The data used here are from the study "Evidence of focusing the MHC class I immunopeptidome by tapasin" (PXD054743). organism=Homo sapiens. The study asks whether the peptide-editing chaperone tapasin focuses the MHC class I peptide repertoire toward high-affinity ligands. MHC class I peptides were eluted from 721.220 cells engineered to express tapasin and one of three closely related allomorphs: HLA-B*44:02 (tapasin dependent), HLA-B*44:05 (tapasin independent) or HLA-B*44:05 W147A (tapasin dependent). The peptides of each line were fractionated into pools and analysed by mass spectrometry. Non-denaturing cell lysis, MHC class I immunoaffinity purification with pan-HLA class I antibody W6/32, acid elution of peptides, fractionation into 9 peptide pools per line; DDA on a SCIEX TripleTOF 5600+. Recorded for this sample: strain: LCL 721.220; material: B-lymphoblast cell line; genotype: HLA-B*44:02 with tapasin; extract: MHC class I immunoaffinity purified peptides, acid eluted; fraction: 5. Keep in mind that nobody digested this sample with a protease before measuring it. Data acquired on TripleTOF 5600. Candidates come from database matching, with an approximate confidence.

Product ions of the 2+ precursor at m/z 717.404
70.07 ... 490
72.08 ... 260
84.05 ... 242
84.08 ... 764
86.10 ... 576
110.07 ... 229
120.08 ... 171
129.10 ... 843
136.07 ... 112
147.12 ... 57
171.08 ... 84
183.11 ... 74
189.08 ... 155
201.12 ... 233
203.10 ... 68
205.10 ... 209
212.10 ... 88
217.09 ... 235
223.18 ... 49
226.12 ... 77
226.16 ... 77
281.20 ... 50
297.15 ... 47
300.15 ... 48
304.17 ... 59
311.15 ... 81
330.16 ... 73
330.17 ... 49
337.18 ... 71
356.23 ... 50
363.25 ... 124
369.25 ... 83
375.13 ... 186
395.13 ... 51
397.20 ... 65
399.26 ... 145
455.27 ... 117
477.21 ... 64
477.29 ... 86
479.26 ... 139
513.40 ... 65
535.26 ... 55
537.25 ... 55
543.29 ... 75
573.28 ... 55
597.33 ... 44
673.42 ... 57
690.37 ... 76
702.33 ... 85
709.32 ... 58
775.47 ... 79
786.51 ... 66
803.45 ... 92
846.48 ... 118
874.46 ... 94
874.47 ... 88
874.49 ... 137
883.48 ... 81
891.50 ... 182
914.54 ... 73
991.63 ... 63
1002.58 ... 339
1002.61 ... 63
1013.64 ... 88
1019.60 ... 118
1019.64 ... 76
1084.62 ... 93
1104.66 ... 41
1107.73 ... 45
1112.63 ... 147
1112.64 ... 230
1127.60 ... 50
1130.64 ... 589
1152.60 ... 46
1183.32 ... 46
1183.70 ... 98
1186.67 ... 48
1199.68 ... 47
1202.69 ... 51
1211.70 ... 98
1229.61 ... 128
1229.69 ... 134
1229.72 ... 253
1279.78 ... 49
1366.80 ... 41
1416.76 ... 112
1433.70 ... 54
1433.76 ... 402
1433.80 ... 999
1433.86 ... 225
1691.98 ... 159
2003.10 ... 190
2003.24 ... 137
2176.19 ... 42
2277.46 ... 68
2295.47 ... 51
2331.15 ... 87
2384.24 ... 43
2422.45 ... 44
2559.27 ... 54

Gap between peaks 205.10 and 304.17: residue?
The spacing comes out at 99.07. That corresponds to valine (V), residue mass 99.07.

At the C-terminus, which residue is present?
That is tryptophan (W).

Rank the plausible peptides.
{"SELGRFLAKQVW": "99%"}

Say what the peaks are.
1433.80 = parent, 1130.64 = b10, 86.10 = imm(L/I), 1002.58 = b9, 72.08 = imm(V), 205.10 = y1, 891.50 = y7, 120.08 = imm(F), 189.08 = a2, 1112.63 = b10-H2O, 1229.69 = b11, 1211.70 = b11-H2O, 803.45 = b7, 874.47 = b8, 543.29 = b5, 304.17 = y2, 356.23 = int. KQV

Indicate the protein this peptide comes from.
Midasin (MDN1, Q9NU22), residues 25 to 36.

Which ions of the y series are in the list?
y1, y2 and y7.

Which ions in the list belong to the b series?
b5, b7, b8, b9, b10 and b11.

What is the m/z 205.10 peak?
What appears at m/z 205.10 is y1, namely the last residue (W), charge 1+.